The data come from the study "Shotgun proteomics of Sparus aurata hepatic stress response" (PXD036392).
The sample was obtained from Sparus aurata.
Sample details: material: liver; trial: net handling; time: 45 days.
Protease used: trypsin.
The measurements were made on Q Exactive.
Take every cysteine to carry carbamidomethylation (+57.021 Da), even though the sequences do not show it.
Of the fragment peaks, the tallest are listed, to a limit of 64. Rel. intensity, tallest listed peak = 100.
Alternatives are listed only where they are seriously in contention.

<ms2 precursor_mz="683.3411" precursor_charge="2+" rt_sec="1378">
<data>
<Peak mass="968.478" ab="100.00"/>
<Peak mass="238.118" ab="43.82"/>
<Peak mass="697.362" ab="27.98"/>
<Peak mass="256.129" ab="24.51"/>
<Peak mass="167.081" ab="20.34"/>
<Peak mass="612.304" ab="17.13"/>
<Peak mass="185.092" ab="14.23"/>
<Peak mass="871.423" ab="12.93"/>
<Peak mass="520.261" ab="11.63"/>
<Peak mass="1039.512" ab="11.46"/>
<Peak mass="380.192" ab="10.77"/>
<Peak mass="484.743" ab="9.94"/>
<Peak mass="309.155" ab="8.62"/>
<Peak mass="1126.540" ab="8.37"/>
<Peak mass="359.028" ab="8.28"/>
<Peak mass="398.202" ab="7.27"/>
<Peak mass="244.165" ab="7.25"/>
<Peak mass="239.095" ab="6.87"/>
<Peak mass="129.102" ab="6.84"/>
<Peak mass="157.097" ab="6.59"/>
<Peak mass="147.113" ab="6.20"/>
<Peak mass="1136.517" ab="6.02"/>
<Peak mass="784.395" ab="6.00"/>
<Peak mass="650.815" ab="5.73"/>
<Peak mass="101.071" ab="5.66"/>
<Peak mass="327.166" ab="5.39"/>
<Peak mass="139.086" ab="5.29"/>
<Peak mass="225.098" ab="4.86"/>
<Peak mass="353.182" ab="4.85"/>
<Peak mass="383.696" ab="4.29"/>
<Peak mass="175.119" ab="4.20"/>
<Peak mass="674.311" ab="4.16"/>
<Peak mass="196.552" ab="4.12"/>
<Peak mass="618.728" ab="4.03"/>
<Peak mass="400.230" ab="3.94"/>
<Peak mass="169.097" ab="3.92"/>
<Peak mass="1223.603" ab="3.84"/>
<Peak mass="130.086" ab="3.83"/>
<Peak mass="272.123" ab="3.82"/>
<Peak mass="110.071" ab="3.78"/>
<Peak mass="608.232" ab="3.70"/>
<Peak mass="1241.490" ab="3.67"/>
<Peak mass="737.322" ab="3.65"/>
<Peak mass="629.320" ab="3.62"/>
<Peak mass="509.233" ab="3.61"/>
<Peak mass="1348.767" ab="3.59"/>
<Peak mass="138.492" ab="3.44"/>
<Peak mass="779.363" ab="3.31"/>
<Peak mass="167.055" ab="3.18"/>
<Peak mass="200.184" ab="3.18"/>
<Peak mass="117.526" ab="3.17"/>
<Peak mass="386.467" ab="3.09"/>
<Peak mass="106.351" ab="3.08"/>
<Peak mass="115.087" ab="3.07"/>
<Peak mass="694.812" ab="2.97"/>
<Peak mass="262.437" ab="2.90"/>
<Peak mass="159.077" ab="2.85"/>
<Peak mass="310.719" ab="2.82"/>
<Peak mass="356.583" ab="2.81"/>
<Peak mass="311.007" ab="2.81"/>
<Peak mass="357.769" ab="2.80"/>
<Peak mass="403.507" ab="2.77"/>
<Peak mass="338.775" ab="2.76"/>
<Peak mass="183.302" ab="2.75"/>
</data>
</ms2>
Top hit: AAPSAPSSPAEQPR
Confidence in the match: very strong, 99%
Other contenders: none
Molecular formula: C57H92N18O21; Precursor error: -0.6 ppm; Explained intensity: 73%; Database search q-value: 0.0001; Protein match: Myosin light chain kinase, smooth muscle (MYLK, A0A671UG85)
Peak assignments: 101.071 imm Q; 115.087 a2; 157.097 internal PS-CO; 159.077 internal SA; 167.081 internal PS-H2O; 169.097 internal AP; 175.119 y1; 185.092 internal PS; 238.118 internal APS-H2O; 256.129 internal APS; 272.123 internal PSS; 309.155 b4-H2O; 327.166 b4; 353.182 internal PSAP; 380.192 b5-H2O; 383.696 y7-H2O²⁺; 398.202 b5; 400.230 y3; 484.743 y9²⁺; 520.261 y10²⁺; 612.304 y12²⁺; 697.362 y6; 784.395 y7; 871.423 y8; 968.478 y9; 1039.512 y10; 1126.540 y11; 1223.603 y12